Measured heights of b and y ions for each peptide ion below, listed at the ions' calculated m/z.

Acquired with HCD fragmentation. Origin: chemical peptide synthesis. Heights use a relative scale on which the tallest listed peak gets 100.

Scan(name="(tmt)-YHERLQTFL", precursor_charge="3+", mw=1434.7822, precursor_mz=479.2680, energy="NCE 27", peakList=[(132.102, 24, "y1"), (265.650, 2, "b2²⁺"), (279.170, 9, "y2"), (380.218, 1, "y3"), (408.222, 3, "b4²⁺"), (464.764, 2, "b5²⁺"), (528.793, 29, "b6²⁺"), (579.317, 100, "b7²⁺"), (652.851, 66, "b8²⁺")])

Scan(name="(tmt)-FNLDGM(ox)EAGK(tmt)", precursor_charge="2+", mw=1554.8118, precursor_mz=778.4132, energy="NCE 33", peakList=[(376.276, 12, "y1"), (377.239, 31, "b1"), (433.297, 20, "y2"), (491.282, 29, "b2"), (504.334, 28, "y3"), (604.366, 19, "b3"), (633.377, 15, "y4"), (719.393, 100, "b4"), (776.414, 9, "b5"), (837.434, 30, "y6"), (923.449, 3, "b6"), (952.461, 7, "y7"), (1052.492, 7, "b7"), (1065.545, 3, "y8"), (1123.529, 3, "b8"), (1179.588, 8, "y9")])

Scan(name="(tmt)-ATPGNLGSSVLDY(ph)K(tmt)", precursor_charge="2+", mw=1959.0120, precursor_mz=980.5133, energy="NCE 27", peakList=[(301.207, 28, "b1"), (376.276, 18, "y1"), (402.255, 100, "b2"), (556.329, 4, "b4"), (619.305, 76, "y2"), (670.372, 14, "b5"), (734.332, 13, "y3"), (779.889, 23, "y12²⁺"), (783.456, 20, "b6"), (830.413, 22, "y13²⁺"), (840.478, 8, "b7"), (847.416, 15, "y4"), (927.510, 79, "b8"), (946.485, 7, "y5"), (1014.542, 7, "b9"), (1033.517, 7, "y6"), (1113.610, 12, "b10"), (1120.549, 5, "y7"), (1177.570, 17, "y8"), (1226.694, 6, "b11"), (1290.654, 6, "y9"), (1341.721, 36, "b12"), (1461.719, 5, "y11"), (1558.772, 35, "y12"), (1659.819, 5, "y13")])

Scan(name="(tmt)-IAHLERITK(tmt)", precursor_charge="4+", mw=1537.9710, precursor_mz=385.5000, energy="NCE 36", peakList=[(276.179, 16, "b3²⁺"), (317.198, 4, "b6³⁺"), (332.721, 2, "b4²⁺"), (343.254, 58, "b1"), (373.758, 15, "y4²⁺"), (375.903, 9, "y7³⁺"), (376.276, 22, "y1"), (397.242, 4, "b5²⁺"), (414.291, 100, "b2"), (438.279, 38, "y5²⁺"), (475.293, 3, "b6²⁺"), (477.323, 29, "y2"), (494.821, 90, "y6²⁺"), (551.350, 19, "b3"), (563.351, 12, "y7²⁺"), (582.359, 1, "b8²⁺"), (590.407, 13, "y3"), (598.869, 11, "y8²⁺"), (793.477, 1, "b5")])

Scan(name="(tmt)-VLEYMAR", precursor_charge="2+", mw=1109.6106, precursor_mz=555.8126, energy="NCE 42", peakList=[(175.119, 98, "y1"), (246.156, 10, "y2"), (329.239, 45, "b1"), (377.197, 8, "y3"), (442.323, 31, "b2"), (540.260, 39, "y4"), (571.365, 100, "b3"), (669.302, 9, "y5"), (734.429, 58, "b4"), (782.387, 24, "y6"), (865.469, 14, "b5")])

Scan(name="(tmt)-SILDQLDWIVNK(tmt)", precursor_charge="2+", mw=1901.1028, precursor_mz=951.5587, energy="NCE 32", peakList=[(317.202, 22, "b1"), (376.276, 27, "y1"), (430.286, 33, "b2"), (490.319, 51, "y2"), (543.370, 29, "b3"), (589.387, 52, "y3"), (658.397, 100, "b4"), (702.471, 24, "y4"), (786.456, 27, "b5"), (888.550, 72, "y5"), (899.540, 26, "b6"), (1003.577, 33, "y6"), (1014.567, 84, "b7"), (1116.661, 17, "y7"), (1200.646, 25, "b8"), (1244.720, 45, "y8"), (1313.730, 28, "b9"), (1359.747, 21, "y9"), (1412.799, 18, "b10"), (1472.831, 16, "y10"), (1526.842, 7, "b11"), (1585.915, 6, "y11")])

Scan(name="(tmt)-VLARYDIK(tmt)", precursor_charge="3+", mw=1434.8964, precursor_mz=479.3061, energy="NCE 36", peakList=[(329.239, 26, "b1"), (335.234, 27, "b4²⁺"), (376.276, 81, "y1"), (384.229, 1, "y4²⁺"), (416.766, 1, "b5²⁺"), (442.323, 33, "b2"), (462.279, 2, "y5²⁺"), (474.279, 100, "b6²⁺"), (489.360, 84, "y2"), (497.798, 5, "y6²⁺"), (513.360, 24, "b3"), (530.821, 5, "b7²⁺"), (554.340, 20, "y7²⁺"), (604.387, 54, "y3"), (767.450, 26, "y4"), (947.551, 5, "b6"), (1060.635, 2, "b7")])

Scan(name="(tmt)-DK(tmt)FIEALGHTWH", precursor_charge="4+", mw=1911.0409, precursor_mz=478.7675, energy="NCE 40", peakList=[(156.077, 57, "y1"), (222.106, 3, "y3²⁺"), (290.635, 10, "y4²⁺"), (319.146, 4, "y5²⁺"), (342.156, 13, "y2"), (345.197, 7, "b1"), (351.731, 21, "b2²⁺"), (425.265, 54, "b3²⁺"), (443.204, 9, "y3"), (481.807, 39, "b4²⁺"), (546.329, 100, "b5²⁺"), (580.263, 2, "y4"), (581.847, 36, "b6²⁺"), (637.284, 6, "y5"), (638.389, 7, "b7²⁺"), (666.900, 8, "b8²⁺"), (849.523, 2, "b3"), (1091.650, 2, "b5")])

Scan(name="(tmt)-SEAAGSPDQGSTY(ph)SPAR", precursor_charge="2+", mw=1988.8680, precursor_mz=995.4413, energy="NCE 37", peakList=[(175.119, 43, "y1"), (317.202, 42, "b1"), (343.209, 35, "y3"), (430.241, 23, "y4"), (446.245, 100, "b2"), (517.282, 80, "b3"), (588.319, 75, "b4"), (645.341, 59, "b5"), (673.271, 7, "y5"), (732.373, 92, "b6"), (774.318, 10, "y6"), (861.350, 13, "y7"), (918.372, 21, "y8"), (944.452, 80, "b8"), (1046.430, 14, "y9"), (1072.511, 15, "b9"), (1129.532, 12, "b10"), (1161.457, 11, "y10"), (1216.564, 6, "b11"), (1258.510, 40, "y11"), (1345.542, 5, "y12"), (1402.563, 22, "y13"), (1473.601, 13, "y14"), (1544.638, 10, "y15"), (1815.764, 7, "b16")])

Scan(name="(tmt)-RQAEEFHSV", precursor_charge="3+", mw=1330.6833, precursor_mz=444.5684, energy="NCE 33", peakList=[(118.086, 8, "y1"), (193.639, 3, "b1²⁺"), (205.118, 24, "y2"), (257.669, 3, "b2²⁺"), (293.187, 1, "b3²⁺"), (342.177, 3, "y3"), (357.708, 7, "b4²⁺"), (386.271, 3, "b1"), (422.230, 81, "b5²⁺"), (489.246, 2, "y4"), (495.764, 100, "b6²⁺"), (564.293, 26, "b7²⁺"), (607.809, 5, "b8²⁺"), (843.452, 12, "b5"), (990.521, 13, "b6")])

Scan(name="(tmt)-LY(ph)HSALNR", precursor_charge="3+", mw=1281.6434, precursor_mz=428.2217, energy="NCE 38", peakList=[(175.119, 66, "y1"), (289.162, 19, "y2"), (343.254, 72, "b1"), (349.191, 13, "y6²⁺"), (362.175, 55, "b3²⁺"), (402.246, 50, "y3"), (405.691, 32, "b4²⁺"), (441.210, 12, "b5²⁺"), (470.705, 6, "y7²⁺"), (473.283, 58, "y4"), (560.315, 100, "y5"), (586.284, 49, "b2"), (697.374, 6, "y6")])

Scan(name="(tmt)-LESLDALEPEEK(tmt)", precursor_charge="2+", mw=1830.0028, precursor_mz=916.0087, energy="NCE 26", peakList=[(343.254, 17, "b1"), (376.276, 23, "y1"), (472.297, 25, "b2"), (505.318, 17, "y2"), (559.329, 10, "b3"), (634.361, 2, "y3"), (672.413, 15, "b4"), (731.414, 100, "y4"), (787.440, 68, "b5"), (858.477, 22, "b6"), (860.456, 28, "y5"), (971.561, 29, "b7"), (973.540, 15, "y6"), (1044.578, 53, "y7"), (1100.604, 73, "b8"), (1159.604, 16, "y8"), (1272.688, 5, "y9"), (1326.699, 9, "b10"), (1359.720, 13, "y10"), (1455.742, 10, "b11"), (1488.763, 11, "y11")])

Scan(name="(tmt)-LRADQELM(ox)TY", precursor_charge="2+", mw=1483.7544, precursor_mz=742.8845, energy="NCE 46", peakList=[(182.081, 41, "y1"), (283.129, 12, "y2"), (343.254, 23, "b1"), (407.243, 30, "b5²⁺"), (471.764, 71, "b6²⁺"), (499.355, 12, "b2"), (528.306, 25, "b7²⁺"), (570.393, 11, "b3"), (685.419, 100, "b4"), (813.478, 27, "b5"), (942.521, 61, "b6"), (1055.605, 7, "b7")])